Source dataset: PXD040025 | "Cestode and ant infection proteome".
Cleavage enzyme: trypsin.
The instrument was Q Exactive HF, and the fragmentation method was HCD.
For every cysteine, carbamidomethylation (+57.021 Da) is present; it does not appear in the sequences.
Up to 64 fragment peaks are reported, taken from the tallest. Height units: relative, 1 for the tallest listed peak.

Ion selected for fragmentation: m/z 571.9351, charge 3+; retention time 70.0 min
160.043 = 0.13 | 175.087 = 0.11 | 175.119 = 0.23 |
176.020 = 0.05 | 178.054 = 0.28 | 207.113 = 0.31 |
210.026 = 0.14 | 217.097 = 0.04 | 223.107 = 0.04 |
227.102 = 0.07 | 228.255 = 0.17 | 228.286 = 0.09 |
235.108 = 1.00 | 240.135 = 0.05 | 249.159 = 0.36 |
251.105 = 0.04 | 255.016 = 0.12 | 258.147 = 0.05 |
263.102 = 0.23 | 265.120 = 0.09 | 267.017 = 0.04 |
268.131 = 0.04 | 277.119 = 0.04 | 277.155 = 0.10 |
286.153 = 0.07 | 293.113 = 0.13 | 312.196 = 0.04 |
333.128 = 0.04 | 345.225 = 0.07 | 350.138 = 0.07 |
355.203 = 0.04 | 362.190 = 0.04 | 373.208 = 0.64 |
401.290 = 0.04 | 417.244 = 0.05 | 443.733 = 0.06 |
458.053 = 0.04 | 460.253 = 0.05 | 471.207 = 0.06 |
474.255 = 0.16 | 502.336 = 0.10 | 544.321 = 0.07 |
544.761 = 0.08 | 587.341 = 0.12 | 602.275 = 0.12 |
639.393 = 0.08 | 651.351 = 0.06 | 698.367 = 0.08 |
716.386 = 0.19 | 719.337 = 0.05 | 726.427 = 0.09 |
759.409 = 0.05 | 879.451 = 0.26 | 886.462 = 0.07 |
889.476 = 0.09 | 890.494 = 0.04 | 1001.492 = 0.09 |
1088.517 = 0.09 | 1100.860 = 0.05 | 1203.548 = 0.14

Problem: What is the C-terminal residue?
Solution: Arginine (R)

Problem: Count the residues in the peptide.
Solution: Number of residues: 14.

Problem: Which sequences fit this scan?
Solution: {"IYSFDSDCSHTLLR": 0.99}

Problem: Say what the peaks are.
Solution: 175.119 is y1; 401.290 is y3; 502.336 is y4; 639.393 is y5; 726.427 is y6; 886.462 is y7; 443.733 is y7++; 1001.492 is y8; 1088.517 is y9; 544.761 is y9++; 1203.548 is y10; 602.275 is y10++; 277.155 is b2; 355.203 is y6-NH3++; 249.159 is a2; 350.138 is internal-SFD
Probably co-isolated: DFYELTPEK (2+, m/z 571.27): 263.102 is b2; 373.208 is y3; 474.255 is y4; 587.341 is y5; 716.386 is y6; 879.451 is y7